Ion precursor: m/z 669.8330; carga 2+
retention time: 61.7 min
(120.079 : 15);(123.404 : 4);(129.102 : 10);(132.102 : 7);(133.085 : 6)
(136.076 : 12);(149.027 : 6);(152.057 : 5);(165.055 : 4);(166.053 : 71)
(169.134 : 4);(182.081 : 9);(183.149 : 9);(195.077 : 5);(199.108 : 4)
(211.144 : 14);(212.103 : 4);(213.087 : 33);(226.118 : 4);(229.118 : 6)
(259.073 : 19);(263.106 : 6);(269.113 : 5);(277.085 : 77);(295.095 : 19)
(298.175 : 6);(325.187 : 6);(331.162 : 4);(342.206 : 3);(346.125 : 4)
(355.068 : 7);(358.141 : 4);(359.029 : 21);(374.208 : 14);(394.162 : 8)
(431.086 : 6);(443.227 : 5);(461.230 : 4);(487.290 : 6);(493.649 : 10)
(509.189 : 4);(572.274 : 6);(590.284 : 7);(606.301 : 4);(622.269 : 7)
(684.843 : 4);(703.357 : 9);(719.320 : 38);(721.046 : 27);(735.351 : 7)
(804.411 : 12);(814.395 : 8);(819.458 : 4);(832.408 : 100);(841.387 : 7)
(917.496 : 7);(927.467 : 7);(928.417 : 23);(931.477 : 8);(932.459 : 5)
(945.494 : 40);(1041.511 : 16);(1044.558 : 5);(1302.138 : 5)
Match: LPIYSEEIVEM(ox)
Est. probability: 0.98
PTMs: oxidation on M11; Formula: C60H95N11O21S; Share of listed intensity explained: 57%; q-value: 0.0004; Stretches of unproven order: L1-P2, I3-Y4, S5-E6
Matched peaks:
mz,ion
166.053,y1
295.095,y2
394.162,y3
211.144,b2
487.290,b4
703.357,b6
832.408,b7
945.494,b8
1044.558,b9
277.085,y2-H2O
814.395,b7-H2O
183.149,a2
804.411,a7
917.496,a8
229.118,internal-VE
346.125,internal-SEE
374.208,internal-PIY
509.189,internal-YSEE
590.284,internal-PIYSE
719.320,internal-PIYSEE
136.076,imm Y

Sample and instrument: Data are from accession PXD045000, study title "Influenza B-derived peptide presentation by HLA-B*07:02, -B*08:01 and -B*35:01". Origin (species): Homo sapiens. Sample conditions: strain: C1R.B*35:01; material: B-lymphoblastoid cells; genotype: transfected with HLA-B*35:01; treatment: uninfected; extract: HLA class I peptides immunopurified with W6/32 antibody; fraction: pool 9. Which protease was used? None; the peptides were measured undigested. Data were collected on Q Exactive.